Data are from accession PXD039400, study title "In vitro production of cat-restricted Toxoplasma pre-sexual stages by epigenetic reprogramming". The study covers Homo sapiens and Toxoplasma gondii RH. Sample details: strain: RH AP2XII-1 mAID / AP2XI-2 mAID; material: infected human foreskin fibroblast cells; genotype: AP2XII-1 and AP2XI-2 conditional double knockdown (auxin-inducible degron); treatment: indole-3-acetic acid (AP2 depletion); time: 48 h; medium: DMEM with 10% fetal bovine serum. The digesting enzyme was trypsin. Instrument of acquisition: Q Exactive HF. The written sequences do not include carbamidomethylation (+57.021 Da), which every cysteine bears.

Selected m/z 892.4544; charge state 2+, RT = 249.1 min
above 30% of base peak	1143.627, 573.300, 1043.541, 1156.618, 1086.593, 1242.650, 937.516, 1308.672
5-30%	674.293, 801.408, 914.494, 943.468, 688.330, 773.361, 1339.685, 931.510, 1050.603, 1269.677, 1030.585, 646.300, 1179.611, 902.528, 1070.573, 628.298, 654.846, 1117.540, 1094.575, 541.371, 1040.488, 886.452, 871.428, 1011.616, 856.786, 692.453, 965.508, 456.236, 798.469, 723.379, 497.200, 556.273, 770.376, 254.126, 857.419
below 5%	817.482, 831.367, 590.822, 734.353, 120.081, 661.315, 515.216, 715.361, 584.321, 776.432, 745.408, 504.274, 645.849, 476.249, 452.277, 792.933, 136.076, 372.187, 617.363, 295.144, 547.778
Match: GDPSSALLEILDPSQNK
Estimated confidence: 90%
Close rivals: -
Chemical formula: C76H126N20O29
Share of listed intensity explained: 35%
Backbone bonds with an ion: 8 of 16
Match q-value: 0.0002
Protein: Lon protease homolog (TGVEG_308580, B6K9X1)
Taxon: Toxoplasma gondii
Stretches of unproven order: G1-A6, S14-K17
What each peak is:
372.187: y3-NH3
476.249: y4
497.200: b6-H2O
515.216: b6
556.273: y5-NH3
573.300: y5
628.298: b7
688.330: y6
723.379: b8-H2O
801.408: y7
914.494: y8
965.508: b10-H2O
1043.541: y9
1156.618: y10
1308.672: b13